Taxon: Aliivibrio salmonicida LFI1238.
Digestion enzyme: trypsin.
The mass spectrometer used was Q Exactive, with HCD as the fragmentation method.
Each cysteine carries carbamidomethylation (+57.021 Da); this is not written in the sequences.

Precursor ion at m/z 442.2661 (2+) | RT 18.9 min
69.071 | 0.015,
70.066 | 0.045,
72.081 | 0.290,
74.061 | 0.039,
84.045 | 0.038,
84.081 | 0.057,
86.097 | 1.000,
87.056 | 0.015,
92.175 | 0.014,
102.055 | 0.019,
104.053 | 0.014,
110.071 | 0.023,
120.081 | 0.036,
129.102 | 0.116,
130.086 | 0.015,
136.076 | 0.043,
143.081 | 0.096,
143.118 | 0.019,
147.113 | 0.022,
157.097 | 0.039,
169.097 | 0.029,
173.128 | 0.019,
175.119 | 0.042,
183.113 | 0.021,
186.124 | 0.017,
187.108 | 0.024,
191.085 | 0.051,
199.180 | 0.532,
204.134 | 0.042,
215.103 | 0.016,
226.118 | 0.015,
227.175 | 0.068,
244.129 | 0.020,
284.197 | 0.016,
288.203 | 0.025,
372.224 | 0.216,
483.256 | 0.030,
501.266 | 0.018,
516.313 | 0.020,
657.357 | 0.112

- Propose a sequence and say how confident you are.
  LIGVEPAGK (prob. 0.99)

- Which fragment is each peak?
  y_1 147.113
y_2 204.134
y_4 372.224
y_5 501.266
y_7 657.357
b_2 227.175
b_3 284.197
y_1-H2O 129.102
y_1-NH3 130.086
y_2-H2O 186.124
y_2-NH3 187.108
y_5-H2O 483.256
a_2 199.180
int GV 157.097
int PA 169.097
int PAG 226.118
immonium P 70.066
immonium V 72.081
immonium E-H2O 84.045
immonium K-NH3 84.081
immonium L/I 86.097
immonium E 102.055